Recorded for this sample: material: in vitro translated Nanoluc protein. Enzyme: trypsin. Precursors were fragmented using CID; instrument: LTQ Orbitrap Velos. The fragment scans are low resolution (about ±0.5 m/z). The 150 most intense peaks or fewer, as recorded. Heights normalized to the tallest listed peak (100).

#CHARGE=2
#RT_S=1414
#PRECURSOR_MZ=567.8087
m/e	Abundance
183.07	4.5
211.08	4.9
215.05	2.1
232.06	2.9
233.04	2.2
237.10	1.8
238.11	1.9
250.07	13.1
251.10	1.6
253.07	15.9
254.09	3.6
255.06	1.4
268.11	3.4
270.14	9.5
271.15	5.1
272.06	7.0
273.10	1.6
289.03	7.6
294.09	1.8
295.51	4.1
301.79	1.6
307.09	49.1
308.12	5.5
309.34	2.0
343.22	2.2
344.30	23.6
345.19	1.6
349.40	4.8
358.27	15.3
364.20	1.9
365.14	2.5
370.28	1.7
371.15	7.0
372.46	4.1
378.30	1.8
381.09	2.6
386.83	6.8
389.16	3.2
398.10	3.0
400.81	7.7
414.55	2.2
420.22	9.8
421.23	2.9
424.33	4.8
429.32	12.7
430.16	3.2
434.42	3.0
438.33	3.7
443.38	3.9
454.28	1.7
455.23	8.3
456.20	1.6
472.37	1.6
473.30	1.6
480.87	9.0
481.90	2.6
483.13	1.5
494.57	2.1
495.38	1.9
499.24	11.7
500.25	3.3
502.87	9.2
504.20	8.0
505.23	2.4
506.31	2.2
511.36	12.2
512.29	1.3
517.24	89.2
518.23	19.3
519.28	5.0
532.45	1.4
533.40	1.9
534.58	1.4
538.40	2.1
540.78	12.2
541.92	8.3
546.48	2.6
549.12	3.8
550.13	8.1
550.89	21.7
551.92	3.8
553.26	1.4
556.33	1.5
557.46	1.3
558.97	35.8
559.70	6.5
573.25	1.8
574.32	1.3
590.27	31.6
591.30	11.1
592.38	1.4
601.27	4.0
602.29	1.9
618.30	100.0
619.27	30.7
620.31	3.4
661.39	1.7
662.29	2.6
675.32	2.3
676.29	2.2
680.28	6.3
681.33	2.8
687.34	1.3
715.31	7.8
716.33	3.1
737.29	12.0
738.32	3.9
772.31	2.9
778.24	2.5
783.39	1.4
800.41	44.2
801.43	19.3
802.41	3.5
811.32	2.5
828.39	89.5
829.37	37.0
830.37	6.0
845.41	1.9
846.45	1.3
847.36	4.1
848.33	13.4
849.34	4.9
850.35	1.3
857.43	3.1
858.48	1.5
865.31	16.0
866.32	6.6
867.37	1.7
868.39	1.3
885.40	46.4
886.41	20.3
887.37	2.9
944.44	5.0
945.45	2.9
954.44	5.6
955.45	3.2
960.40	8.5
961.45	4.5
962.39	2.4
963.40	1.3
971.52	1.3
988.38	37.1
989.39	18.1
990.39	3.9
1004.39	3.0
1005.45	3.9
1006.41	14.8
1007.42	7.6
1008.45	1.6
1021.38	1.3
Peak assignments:
m/z 250.07: y_2
m/z 307.09: y_3
m/z 420.22: y_4
m/z 517.24: y_5
m/z 680.28: y_6
m/z 737.29: y_7
m/z 865.31: y_8
m/z 511.36: y_9^2
m/z 270.14: b_2
m/z 398.10: b_3
m/z 455.23: b_4
m/z 618.30: b_5
m/z 715.31: b_6
m/z 358.27: b_6^2
m/z 828.39: b_7
m/z 885.40: b_8
m/z 988.38: b_9
m/z 232.06: y_2-H2O
m/z 289.03: y_3-H2O
m/z 499.24: y_5-H2O
m/z 848.33: y_8-NH3
m/z 253.07: b_2-NH3
m/z 381.09: b_3-NH3
m/z 601.27: b_5-NH3
m/z 960.40: a_9
m/z 558.97: p-H2O^2
m/z 421.23: y_4 13C
m/z 456.20: b_4 13C
m/z 518.23: y_5 13C
m/z 602.29: b_5-NH3 13C
m/z 619.27: b_5 13C
m/z 681.33: y_6 13C
m/z 716.33: b_6 13C
m/z 738.32: y_7 13C
m/z 829.37: b_7 13C
m/z 849.34: y_8-NH3 13C
m/z 866.32: y_8 13C
m/z 886.41: b_8 13C
m/z 989.39: b_9 13C
Top candidate: IRQGYPIGCK (0.99)
Formula: C50H83N15O13S | Calculated mass: 1133.6015 Da | Precursor mass error: +1.1 ppm | Residues whose order the peaks leave open: none